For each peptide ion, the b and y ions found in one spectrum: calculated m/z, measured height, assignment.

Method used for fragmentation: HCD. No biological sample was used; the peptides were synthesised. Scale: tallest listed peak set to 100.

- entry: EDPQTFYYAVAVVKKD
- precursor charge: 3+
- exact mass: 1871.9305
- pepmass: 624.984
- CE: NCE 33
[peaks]
134.045[24] <y1>
245.077[33] <b2>
262.140[46] <y2>
294.689[13] <y5^2+>
330.208[30] <y6^2+>
379.742[17] <y7^2+>
390.235[49] <y3>
415.261[14] <y8^2+>
489.303[38] <y4>
496.792[9] <y9^2+>
578.324[18] <y10^2+>
588.372[49] <y5>
651.858[15] <y11^2+>
659.409[100] <y6>
702.382[26] <y12^2+>
718.304[6] <b6>
758.477[38] <y7>
766.411[11] <y13^2+>
814.938[25] <y14^2+>
829.514[39] <y8>
881.368[8] <b7>
992.578[28] <y9>
1155.641[16] <y10>
1302.709[7] <y11>
1403.757[8] <y12>

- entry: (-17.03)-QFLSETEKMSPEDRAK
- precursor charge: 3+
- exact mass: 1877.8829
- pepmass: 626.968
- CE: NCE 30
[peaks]
147.113[4] <y1>
187.629[2] <y3^2+>
218.150[1] <y2>
245.143[1] <y4^2+>
259.108[5] <b2>
358.190[30] <y6^2+>
372.192[16] <b3>
374.251[5] <y3>
401.706[9] <y7^2+>
459.224[10] <b4>
467.227[2] <y8^2+>
473.729[2] <b8^2+>
489.278[9] <y4>
531.274[11] <y9^2+>
582.766[2] <b10^2+>
588.266[2] <b5>
595.795[8] <y10^2+>
618.321[10] <y5>
646.319[36] <y11^2+>
689.314[5] <b6>
710.840[32] <y12^2+>
715.373[46] <y6>
754.357[100] <y13^2+>
802.405[22] <y7>
810.898[11] <y14^2+>
818.357[3] <b7>
933.446[11] <y8>
946.452[2] <b8>
1061.541[3] <y9>
1077.492[6] <b9>
1164.524[4] <b10>

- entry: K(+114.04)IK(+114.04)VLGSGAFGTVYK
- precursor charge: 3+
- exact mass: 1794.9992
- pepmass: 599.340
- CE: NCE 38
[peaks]
147.113[44] <y1>
284.160[3] <y5^2+>
299.687[4] <b3^2+>
310.176[96] <y2>
356.229[37] <b2>
393.213[6] <y7^2+>
409.245[29] <y3>
510.292[23] <y4>
567.314[100] <y5>
598.367[43] <b3>
697.436[41] <b4>
714.382[91] <y6>
785.419[27] <y7>
810.520[9] <b5>
842.441[45] <y8>
867.541[7] <b6>
929.473[23] <y9>
986.494[85] <y10>
1099.578[17] <y11>

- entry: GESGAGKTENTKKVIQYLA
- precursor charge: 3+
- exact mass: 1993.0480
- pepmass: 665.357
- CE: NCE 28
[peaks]
187.071[100] <b2>
203.139[51] <y2>
274.103[18] <b3>
331.125[3] <b4>
366.202[9] <y3>
402.162[10] <b5>
409.188[1] <b9^2+>
459.183[3] <b6>
466.209[1] <b10^2+>
494.261[4] <y4>
516.733[2] <b11^2+>
587.278[4] <b7>
607.345[4] <y5>
644.828[8] <b13^2+>
688.326[3] <b8>
694.362[13] <b14^2+>
704.396[4] <y12^2+>
706.413[2] <y6>
750.904[24] <b15^2+>
768.443[2] <y13^2+>
796.954[12] <y14^2+>
814.934[47] <b16^2+>
817.369[5] <b9>
834.508[4] <y7>
860.983[27] <y16^2+>
896.465[88] <b17^2+>
904.499[39] <y17^2+>
931.412[3] <b10>
953.007[5] <b18^2+>
962.603[2] <y8>
1032.459[2] <b11>
1160.554[2] <b12>
1387.718[1] <b14>

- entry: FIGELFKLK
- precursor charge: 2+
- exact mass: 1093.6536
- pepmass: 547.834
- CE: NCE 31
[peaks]
147.113[11] <y1>
260.197[7] <y2>
261.160[20] <b2>
388.292[4] <y3>
389.247[3] <y6^2+>
417.758[5] <y7^2+>
447.224[4] <b4>
474.300[10] <y8^2+>
535.360[8] <y4>
648.444[9] <y5>
777.487[3] <y6>
834.508[100] <y7>
947.592[11] <y8>

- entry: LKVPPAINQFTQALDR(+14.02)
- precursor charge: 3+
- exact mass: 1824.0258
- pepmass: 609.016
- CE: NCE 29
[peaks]
189.135[17] <y1>
242.186[50] <b2>
304.162[10] <y2>
308.674[1] <y5^2+>
341.255[44] <b3>
359.198[5] <y6^2+>
360.244[1] <b7^2+>
417.246[25] <y3>
432.732[4] <y7^2+>
438.307[5] <b4>
481.295[13] <b9^2+>
488.283[50] <y4>
496.762[2] <y8^2+>
553.783[3] <y9^2+>
554.829[7] <b10^2+>
605.353[5] <b11^2+>
606.397[24] <b6>
616.341[51] <y5>
669.382[3] <b12^2+>
694.370[15] <y12^2+>
704.901[4] <b13^2+>
717.389[100] <y6>
719.481[23] <b7>
742.896[98] <y13^2+>
792.431[12] <y14^2+>
833.524[10] <b8>
856.478[1] <y15^2+>
864.457[53] <y7>
961.583[15] <b9>
992.516[11] <y8>
1106.559[10] <y9>
1108.651[5] <b10>
1387.733[2] <y12>